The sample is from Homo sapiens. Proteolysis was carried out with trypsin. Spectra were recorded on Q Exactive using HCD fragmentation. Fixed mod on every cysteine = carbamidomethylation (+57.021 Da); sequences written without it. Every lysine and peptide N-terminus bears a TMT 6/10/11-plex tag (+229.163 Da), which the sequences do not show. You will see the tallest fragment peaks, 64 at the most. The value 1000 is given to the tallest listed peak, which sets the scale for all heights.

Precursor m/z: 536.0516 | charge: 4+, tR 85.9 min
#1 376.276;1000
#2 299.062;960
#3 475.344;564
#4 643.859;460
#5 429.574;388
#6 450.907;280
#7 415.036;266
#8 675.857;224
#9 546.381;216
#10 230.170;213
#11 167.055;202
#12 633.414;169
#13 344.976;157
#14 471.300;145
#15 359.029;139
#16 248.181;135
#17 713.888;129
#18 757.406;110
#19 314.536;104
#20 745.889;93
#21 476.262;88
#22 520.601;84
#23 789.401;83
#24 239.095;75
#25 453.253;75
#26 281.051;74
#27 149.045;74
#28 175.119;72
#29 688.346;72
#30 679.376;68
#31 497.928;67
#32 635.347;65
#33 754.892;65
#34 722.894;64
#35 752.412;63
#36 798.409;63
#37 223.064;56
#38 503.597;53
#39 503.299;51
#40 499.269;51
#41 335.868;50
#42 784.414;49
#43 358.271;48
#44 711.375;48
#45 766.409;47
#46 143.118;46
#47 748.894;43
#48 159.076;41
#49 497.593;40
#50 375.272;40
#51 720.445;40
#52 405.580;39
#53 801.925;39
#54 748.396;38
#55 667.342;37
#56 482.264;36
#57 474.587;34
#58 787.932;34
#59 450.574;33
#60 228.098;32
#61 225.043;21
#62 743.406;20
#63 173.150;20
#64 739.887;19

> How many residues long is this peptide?
The peptide has 13 residues.

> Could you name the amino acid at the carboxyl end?
It is lysine (K).

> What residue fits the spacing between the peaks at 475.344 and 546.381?
Observed 71.037, residue mass 71.037, matched to alanine (A).

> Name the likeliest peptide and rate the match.
1. RKM(ox)DETDASSAVK	secure, 99%

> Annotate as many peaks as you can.
ion	m/z
y1	376.276
y2	475.344
y3	546.381
y4	633.414
y5	720.445
b4++	503.299
b4+++	335.868
b7++	675.857
b7+++	450.907
b8++	711.375
b8+++	474.587
b9++	754.892
b9+++	503.597
b10++	798.409
b7-NH3++	667.342
b9-H2O++	745.889
b10-H2O++	789.401
whole tag	230.170

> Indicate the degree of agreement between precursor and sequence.
m/z (calc) = 536.0514; error = +0.3 ppm.

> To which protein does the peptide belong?
TAR DNA-binding protein 43 (TARDBP, Q13148), residues 83 to 95.

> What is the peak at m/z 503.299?
The peak at m/z 503.299 is b4++: the first 4 residues (RKMD), charge 2+.

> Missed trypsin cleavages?
Total missed: 2 (after R1 and K2).